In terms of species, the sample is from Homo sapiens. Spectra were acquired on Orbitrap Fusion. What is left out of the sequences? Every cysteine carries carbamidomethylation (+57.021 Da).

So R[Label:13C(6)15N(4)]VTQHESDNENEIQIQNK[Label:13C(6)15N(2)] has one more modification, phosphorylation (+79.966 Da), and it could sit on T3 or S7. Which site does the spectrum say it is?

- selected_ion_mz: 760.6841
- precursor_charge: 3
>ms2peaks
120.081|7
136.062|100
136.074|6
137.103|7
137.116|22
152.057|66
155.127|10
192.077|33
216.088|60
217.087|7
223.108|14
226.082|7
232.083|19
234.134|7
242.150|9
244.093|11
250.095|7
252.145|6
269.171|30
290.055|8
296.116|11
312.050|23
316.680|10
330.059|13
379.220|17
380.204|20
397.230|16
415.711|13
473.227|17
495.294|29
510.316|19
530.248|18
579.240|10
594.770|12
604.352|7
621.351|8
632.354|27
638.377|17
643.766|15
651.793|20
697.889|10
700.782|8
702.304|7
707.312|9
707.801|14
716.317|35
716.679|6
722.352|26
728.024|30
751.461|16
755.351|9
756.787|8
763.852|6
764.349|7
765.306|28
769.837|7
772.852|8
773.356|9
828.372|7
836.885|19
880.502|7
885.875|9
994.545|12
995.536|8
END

The ion evidence from b5++ at 316.680, b4 at 495.294 and b5 at 632.354 matches a modified S7 and not a modification on T3. The residue carrying it is S7: R[Label:13C(6)15N(4)]VTQHES[Phospho]DNENEIQIQNK[Label:13C(6)15N(2)].

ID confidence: almost certain
Ion assignments:
- 155.127: y1
- 269.171: y2
- 397.230: y3
- 510.316: y4
- 638.377: y5
- 751.461: y6
- 880.502: y7
- 994.545: y8
- 495.294: b4
- 632.354: b5
- 316.680: b5++
- 579.240: b9++
- 643.766: b10++
- 700.782: b11++
- 765.306: b12++
- 885.875: b14++
- 137.116: y1-H2O
- 252.145: y2-NH3
- 379.220: y3-H2O
- 380.204: y3-NH3
- 621.351: y5-NH3
- 415.711: b7-H3PO4++
- 473.227: b8-H3PO4++
- 530.248: b9-H3PO4++
- 594.770: b10-H3PO4++
- 651.793: b11-H3PO4++
- 716.317: b12-H3PO4++
- 756.787: b12-NH3++
- 772.852: b13-H3PO4++
- 836.885: b14-H3PO4++
- 604.352: a5
- 728.024: p-H3PO4+++
- 226.082: NE-H2O internal
- 242.150: IQ internal
- 244.093: NE internal
- 773.356: b13-H3PO4++ M+1
- 995.536: y8 M+1